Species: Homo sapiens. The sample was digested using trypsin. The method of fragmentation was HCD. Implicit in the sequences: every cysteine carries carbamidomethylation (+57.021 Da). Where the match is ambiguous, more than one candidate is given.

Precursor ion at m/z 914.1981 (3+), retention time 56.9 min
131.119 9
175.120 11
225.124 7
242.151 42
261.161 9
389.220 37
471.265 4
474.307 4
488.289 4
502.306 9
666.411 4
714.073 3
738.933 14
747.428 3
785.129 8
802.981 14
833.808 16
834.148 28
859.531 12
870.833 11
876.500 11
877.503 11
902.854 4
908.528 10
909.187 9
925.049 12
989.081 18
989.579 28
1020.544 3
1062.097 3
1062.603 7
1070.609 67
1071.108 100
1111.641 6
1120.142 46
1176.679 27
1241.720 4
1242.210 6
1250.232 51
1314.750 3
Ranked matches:
#1 IQFLVYQMLKGLRYIHAAGIIHR | secure, 99%
Formula: C129H206N36O28S | Calculated mass: 2739.5523 Da | Precursor error: +7.4 ppm | Share of listed intensity explained: 84% | Bond coverage: 13 of 22
Peak annotations:
y1 175.120
y6 666.411
y13^2+ 738.933
y14^2+ 802.981
y15^2+ 859.531
y16^2+ 925.049
y17^2+ 989.081
y18^2+ 1070.609
y19^2+ 1120.142
y20^2+ 1176.679
y21^2+ 1250.232
y22^3+ 876.500
b2 242.151
b3 389.220
b4 502.306
b14^2+ 877.503
y4-NH3^2+ 261.161
y18-NH3^2+ 1062.097
y19-NH3^2+ 1111.641
y21-NH3^2+ 1241.720
b2-NH3 225.124
a4 474.307
prec-NH3^3+ 908.528
QFLV internal 488.289
y17^2+ isotope 989.579
y18-NH3^2+ isotope 1062.603
y18^2+ isotope 1071.108